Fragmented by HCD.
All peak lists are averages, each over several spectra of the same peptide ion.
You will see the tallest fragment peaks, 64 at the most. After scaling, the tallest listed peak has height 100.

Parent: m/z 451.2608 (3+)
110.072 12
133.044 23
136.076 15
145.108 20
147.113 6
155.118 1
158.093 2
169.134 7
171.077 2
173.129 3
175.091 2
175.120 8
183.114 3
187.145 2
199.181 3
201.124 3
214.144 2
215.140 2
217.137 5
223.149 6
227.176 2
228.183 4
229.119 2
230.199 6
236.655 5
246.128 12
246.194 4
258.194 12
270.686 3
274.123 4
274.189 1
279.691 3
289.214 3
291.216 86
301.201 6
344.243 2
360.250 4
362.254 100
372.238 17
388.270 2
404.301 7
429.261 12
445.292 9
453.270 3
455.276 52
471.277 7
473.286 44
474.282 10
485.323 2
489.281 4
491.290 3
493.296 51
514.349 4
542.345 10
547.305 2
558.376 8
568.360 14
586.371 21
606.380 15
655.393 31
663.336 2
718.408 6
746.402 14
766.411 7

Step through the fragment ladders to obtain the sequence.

The precursor is at m/z 451.2608, its charge is 3+, and its neutral mass is 1350.761 Da.

y-ion series, C-terminus onward, starting at 19.018 (water plus a proton):
y1 291.216: +272.198 = K(+144.10)
y2 362.254: +71.038 = A
y3 493.296: +131.042 = M
y4 606.380: +113.084 = L/I
y? 766.411: +160.031 = perhaps C + G (order unknown)
Last y ion to whole peptide (MH+): 585.36 = unidentified residues

The b ladder begins at 1.007 (a proton) and is read from the N-terminus:
b1 258.194: +257.187 = L/I with the terminal +144.10
b2 372.238: +114.044 = N
b3 473.286: +101.048 = T
b4 586.371: +113.085 = L/I
b? 746.402: +160.031 = perhaps C + G (order unknown)

Combined: (itraq4)-LNTL(160.031 Da)LMAK(itraq4). These steps give only the mass of each gap. Read L as L or I.

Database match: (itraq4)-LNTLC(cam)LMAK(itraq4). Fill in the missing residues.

- C(cam): calculated 160.031, observed 160.031
Peptide mass: 1350.761 Da (calculated).

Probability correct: 99%
Peak annotations: 362.25 -> y2, 291.22 -> y1, 455.28 -> b3-H2O, 493.30 -> y3, 473.29 -> b3, 133.04 -> C(cam) immonium, 586.37 -> b4, 145.11 -> tag ion, 372.24 -> b2, 606.38 -> y4, 568.36 -> b4-H2O, 746.40 -> b5, 246.13 -> internal LC(cam)-CO, 258.19 -> b1, 474.28 -> b3 isotope, 445.29 -> a3, 558.38 -> a4, 766.41 -> y5, 230.20 -> a1, 718.41 -> a5, 274.12 -> internal LC(cam), 344.24 -> a2, 187.15 -> internal TL-CO, 215.14 -> internal TL, 274.19 -> y1-NH3